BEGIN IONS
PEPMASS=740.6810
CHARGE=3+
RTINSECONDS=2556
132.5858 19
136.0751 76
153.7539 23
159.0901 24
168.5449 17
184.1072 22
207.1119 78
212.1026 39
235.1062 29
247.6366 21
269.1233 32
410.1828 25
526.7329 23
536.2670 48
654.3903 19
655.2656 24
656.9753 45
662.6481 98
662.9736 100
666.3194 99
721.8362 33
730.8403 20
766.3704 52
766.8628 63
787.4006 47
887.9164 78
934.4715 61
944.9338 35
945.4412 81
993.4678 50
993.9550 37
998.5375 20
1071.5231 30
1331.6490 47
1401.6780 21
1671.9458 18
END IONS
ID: YAPNGWAEPYHFGNQLAER
Confidence: secure, 99%
Modifications: none
Calculated monoisotopic mass: 2219.0185 Da
Error: +1.2 ppm
Matched intensity: 58%
Backbone bonds with an ion: 9 of 18
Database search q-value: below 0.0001
Species: Caenorhabditis elegans
Measured neutral mass: 2219.021 Da
Marked peaks: y7 (787.40); y8 (934.47); y9 (1071.52); y9^2+ (536.27); y11 (1331.65); y11^2+ (666.32); y12^2+ (730.84); y13^2+ (766.37); y15^2+ (887.92); y16^2+ (944.93); y17^2+ (993.47); b2 (235.11); y12-18^2+ (721.84); a2 (207.11); PN-28 internal (184.11); PN internal (212.10); PNG internal (269.12); Y immonium (136.08); W immonium (159.09)

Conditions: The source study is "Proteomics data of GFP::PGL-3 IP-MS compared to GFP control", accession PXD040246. Taxon: Caenorhabditis elegans. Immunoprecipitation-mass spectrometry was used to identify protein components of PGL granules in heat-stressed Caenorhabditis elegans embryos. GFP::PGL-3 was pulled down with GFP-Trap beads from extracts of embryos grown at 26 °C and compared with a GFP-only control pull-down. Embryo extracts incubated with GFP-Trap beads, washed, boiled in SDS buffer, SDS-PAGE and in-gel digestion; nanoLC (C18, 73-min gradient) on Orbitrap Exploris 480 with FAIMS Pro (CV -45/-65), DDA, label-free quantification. Proteins were subjected to digestion with trypsin. Spectra were recorded on Orbitrap Exploris 480 using HCD fragmentation.